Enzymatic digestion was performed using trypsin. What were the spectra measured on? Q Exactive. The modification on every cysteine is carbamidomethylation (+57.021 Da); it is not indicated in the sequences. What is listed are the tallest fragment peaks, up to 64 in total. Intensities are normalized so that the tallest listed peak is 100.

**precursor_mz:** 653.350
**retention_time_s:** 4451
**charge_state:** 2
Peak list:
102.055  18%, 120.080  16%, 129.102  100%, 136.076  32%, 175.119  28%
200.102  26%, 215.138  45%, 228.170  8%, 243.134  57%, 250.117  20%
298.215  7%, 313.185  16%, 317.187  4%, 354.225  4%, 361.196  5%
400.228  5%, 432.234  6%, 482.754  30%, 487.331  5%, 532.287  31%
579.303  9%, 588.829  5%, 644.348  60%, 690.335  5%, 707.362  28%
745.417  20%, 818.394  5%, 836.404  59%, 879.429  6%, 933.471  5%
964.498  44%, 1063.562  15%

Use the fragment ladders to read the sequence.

Neutral mass 1304.685 Da (precursor m/z 653.350, 2+).

The y-ion series, read from the C-terminus, with a start of 19.018 (water plus a proton):
y1 175.119: +156.101 = R
y2 361.196: +186.077 = W
y3 432.234: +71.038 = A
y4 579.303: +147.069 = F
y5 707.362: +128.059 = Q
y6 836.404: +129.042 = E
y7 964.498: +128.094 = K
y8 1063.562: +99.064 = V
From the end of the y ladder to the whole peptide (MH+): 242.13 = a gap, perhaps E + L/I, or K + N

What the steps support is [gap 242.13]VKEQFAWR; they leave the rest open.

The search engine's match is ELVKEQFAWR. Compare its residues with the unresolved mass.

242.13: EL, 242.127 by calculation
The whole peptide comes to 1304.688 Da, against 1304.685 measured.

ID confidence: near certain
Peak assignments: a(1) (102.055), immonium F (120.080), y(1) (175.119), a(2) (215.138), internal VK (228.170), b(2) (243.134), y(2) (361.196), y(3) (432.234), y(7)^2 (482.754), y(8)^2 (532.287), y(4) (579.303), y(9)^2 (588.829), parent-18^2 (644.348), y(5)-17 (690.335), y(5) (707.362), y(6)-18 (818.394), y(6) (836.404), y(7) (964.498), y(8) (1063.562)